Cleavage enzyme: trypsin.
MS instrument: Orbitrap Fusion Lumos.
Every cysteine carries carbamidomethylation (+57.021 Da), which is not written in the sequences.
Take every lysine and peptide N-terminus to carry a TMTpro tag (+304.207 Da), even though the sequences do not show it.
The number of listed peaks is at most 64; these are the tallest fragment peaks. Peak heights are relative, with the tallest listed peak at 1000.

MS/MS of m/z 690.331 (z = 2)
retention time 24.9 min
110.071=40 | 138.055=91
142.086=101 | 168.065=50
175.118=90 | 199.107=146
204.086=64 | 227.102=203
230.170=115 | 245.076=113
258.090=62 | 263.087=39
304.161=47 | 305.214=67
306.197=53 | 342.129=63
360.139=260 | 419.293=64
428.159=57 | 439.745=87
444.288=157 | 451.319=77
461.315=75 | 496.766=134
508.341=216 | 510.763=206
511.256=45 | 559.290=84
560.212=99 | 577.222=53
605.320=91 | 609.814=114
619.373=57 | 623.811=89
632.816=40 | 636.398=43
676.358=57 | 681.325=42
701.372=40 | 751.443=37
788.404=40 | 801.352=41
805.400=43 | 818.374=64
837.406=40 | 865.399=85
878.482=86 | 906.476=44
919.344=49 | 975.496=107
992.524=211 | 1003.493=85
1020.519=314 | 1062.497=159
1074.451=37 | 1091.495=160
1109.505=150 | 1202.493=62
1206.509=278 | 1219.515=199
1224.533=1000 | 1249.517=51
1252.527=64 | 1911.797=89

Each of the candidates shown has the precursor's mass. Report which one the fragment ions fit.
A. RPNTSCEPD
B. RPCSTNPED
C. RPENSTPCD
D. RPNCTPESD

B fits best. Match counts for b and y ions: 6 for A, 9 for B, 3 for C and 3 for D.

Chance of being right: 98%
Assigned peaks: 245.076 y2-H2O; 263.087 y2; 305.214 whole tag; 342.129 y3-H2O; 360.139 y3; 461.315 b1; 510.763 b6^2; 559.290 b7^2; 560.212 PCSTN internal; 623.811 b8^2; 681.325 p-H2O^2; 701.372 b3-NH3; 788.404 b4-NH3; 878.482 a5; 906.476 b5; 919.344 y8; 992.524 a6; 1003.493 b6-NH3; 1020.519 b6